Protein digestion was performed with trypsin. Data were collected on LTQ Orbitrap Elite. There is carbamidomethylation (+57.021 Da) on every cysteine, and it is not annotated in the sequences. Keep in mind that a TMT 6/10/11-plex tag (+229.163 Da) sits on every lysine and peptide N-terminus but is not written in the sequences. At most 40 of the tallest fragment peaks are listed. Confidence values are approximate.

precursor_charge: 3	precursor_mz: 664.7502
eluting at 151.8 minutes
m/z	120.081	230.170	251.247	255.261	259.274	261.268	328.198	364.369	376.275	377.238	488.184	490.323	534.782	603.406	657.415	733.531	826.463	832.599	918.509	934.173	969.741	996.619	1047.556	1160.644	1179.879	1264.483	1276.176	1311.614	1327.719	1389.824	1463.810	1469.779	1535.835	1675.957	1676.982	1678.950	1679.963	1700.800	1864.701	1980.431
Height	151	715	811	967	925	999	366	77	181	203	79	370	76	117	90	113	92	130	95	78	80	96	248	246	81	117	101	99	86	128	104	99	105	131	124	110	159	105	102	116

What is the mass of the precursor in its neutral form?
From (m/z − 1.00728) × 3 we get 1991.229 Da.

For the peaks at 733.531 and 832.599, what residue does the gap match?
For a gap of 99.068, the match is valine (V), with residue mass 99.068.

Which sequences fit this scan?
FLLAEDELVKK
Probability: 99%

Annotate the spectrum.
F immonium at 120.081, tag ion at 230.170, y1 at 376.275, b1 at 377.238, b2 at 490.323, b3 at 603.406, y2 at 733.531, y3 at 832.599, b6 at 918.509, precursor++ at 996.619, b7 at 1047.556, b8 at 1160.644, y8 at 1389.824